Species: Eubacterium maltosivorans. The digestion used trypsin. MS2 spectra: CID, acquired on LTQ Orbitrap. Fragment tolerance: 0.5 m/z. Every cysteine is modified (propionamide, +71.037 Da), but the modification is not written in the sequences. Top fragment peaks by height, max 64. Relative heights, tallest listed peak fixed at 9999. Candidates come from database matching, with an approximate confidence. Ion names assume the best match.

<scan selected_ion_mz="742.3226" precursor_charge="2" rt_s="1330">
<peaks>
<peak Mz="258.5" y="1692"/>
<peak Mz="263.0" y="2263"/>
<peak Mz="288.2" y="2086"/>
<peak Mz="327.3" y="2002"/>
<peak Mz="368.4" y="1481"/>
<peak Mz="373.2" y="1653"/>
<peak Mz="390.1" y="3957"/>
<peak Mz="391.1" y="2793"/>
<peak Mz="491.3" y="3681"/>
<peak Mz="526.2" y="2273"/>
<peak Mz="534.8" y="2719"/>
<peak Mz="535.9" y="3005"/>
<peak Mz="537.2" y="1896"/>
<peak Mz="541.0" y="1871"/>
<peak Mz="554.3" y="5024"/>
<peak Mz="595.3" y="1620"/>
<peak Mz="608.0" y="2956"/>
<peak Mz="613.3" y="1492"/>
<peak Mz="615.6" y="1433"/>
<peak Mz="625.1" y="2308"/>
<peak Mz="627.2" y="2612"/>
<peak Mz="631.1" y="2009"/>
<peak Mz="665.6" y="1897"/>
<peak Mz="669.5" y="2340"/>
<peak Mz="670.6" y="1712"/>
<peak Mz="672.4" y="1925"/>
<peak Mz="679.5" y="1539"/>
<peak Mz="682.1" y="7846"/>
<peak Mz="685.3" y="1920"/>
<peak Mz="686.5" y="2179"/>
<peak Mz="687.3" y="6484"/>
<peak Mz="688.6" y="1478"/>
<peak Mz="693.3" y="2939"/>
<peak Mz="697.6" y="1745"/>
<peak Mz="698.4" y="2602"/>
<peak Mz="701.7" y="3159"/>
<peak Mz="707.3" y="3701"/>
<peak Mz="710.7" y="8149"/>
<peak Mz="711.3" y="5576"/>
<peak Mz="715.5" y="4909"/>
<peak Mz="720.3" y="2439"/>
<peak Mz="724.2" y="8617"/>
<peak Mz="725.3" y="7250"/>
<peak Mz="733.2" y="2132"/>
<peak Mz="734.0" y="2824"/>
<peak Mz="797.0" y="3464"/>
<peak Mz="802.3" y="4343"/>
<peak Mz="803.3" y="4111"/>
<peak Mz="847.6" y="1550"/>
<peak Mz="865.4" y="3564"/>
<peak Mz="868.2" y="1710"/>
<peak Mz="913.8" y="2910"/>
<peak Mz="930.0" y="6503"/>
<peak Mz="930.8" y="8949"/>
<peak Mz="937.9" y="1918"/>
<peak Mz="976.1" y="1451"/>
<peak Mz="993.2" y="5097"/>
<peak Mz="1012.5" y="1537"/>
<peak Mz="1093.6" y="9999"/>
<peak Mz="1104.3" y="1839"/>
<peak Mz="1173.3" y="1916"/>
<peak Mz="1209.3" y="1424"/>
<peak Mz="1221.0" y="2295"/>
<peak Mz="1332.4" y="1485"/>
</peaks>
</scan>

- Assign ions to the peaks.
  - 263.0: b2
- 373.2: b3-H2O or y3-NH3
- 390.1: y3
- 491.3: y4
- 526.2: a4
- 537.2: b4-NH3
- 554.3: b4
- 682.1: b5
- 687.3: y6
- 733.2: parent-H2O++
- 797.0: b6
- 802.3: y7
- 993.2: b8
- 1093.6: y9

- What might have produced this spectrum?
  DM[+15.9949]QYQDPVTNEK
P(correct): 0.99
Not ruled out: none in contention

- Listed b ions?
  b2, b4, b5, b6 and b8.

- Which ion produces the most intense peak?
  mz=1093.6; ion=y9; description=the last 9 residues (YQDPVTNEK), charge 1+

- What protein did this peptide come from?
  Glycine--tRNA ligase (glyQS, A0A4P9CCK3), residues 311 to 322.